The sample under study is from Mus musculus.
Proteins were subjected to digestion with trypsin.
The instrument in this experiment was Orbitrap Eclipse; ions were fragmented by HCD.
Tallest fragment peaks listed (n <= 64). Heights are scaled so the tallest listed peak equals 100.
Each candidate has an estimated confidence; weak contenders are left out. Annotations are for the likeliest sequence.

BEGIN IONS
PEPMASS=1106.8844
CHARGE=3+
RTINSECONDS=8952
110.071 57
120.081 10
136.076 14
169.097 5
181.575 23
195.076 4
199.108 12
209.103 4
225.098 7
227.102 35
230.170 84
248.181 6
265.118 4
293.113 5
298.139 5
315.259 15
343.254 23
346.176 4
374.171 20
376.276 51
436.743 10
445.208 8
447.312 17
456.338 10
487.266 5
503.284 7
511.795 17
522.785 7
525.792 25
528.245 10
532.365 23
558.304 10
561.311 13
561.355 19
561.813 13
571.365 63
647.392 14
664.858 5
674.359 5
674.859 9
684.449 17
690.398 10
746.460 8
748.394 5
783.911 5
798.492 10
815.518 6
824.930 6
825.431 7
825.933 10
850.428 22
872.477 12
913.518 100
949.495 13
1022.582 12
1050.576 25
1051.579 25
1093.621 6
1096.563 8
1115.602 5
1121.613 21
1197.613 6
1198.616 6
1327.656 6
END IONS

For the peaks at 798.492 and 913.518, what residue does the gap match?
Spacing 115.026 -> aspartate (D), residue mass 115.027.

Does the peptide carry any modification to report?
Yes, list a TMT 6/10/11-plex tag on the N-terminus, carbamidomethylation on C20 and a TMT 6/10/11-plex tag on K24.

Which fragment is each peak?
110.071 = imm(H), 120.081 = imm(F), 136.076 = imm(Y), 169.097 = internal AP, 199.108 = internal PE-CO, 209.103 = internal HA, 227.102 = internal PE, 230.170 = intact tag, 265.118 = internal TY, 293.113 = internal YE, 298.139 = internal APE, 315.259 = a1, 343.254 = b1, 374.171 = internal PEF, 376.276 = y1, 445.208 = internal APEF, 447.312 = y2, 456.338 = b2, 525.792 = b7(2+), 561.311 = b8(2+), 561.355 = y3, 561.813 = b8(2+) iso1, 571.365 = b3, 674.359 = b10(2+), 684.449 = b4, 690.398 = y4, 798.492 = b5, 824.930 = b13-H2O(2+), 825.431 = b13-H2O(2+) iso1, 825.933 = b13-H2O(2+) iso2, 850.428 = y5, 913.518 = b6, 949.495 = y6, 1022.582 = a7, 1050.576 = b7, 1051.579 = b7 iso1, 1093.621 = a8, 1096.563 = y7, 1121.613 = b8, 1197.613 = y8, 1198.616 = y8 iso1

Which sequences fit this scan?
{"(tmt)-ILDINDHAPEFATYYETFVC(cam)ENAK(tmt)": "99%"}

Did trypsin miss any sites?
Count: 0.

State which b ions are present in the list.
b1, b2, b3, b4, b5, b6, b7, b8 and b10.

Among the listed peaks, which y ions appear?
y1, y2, y3, y4, y5, y6, y7 and y8.